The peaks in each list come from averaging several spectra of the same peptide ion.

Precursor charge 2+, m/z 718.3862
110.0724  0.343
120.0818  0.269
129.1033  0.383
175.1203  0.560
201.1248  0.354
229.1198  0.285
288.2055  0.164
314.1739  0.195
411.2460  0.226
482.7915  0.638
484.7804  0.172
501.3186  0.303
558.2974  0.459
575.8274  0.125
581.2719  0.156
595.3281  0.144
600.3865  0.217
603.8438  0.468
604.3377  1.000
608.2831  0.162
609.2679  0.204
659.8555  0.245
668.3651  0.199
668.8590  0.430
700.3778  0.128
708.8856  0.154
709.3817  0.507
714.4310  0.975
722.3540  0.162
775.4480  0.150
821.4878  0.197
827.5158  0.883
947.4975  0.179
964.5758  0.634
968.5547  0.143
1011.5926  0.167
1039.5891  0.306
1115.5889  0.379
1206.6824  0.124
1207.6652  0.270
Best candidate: VEGGQ[+0.9840]HLNVNVLR
Certainty: 99%
Other candidates: none in contention
Modified residues: deamidation on Q5; Molecular formula: C61H102N20O20; Calculated mass: 1434.7579 Da; Backbone bonds with an ion: 10 of 12
Interpreted peaks:
ion	m/z
imm H	110.0724
y1	175.1203
a2	201.1248
b2	229.1198
y2	288.2055
y8^2	482.7915
y4	501.3186
y10^2	575.8274
a6	581.2719
y5	600.3865
y11^2	604.3377
b6	609.2679
y12-H2O^2	659.8555
y12^2	668.8590
precursor-H2O^2	709.3817
y6	714.4310
b7	722.3540
y7	827.5158
y8	964.5758
y11	1207.6652

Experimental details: The sample analysed here came from Escherichia coli. The method of fragmentation was HCD.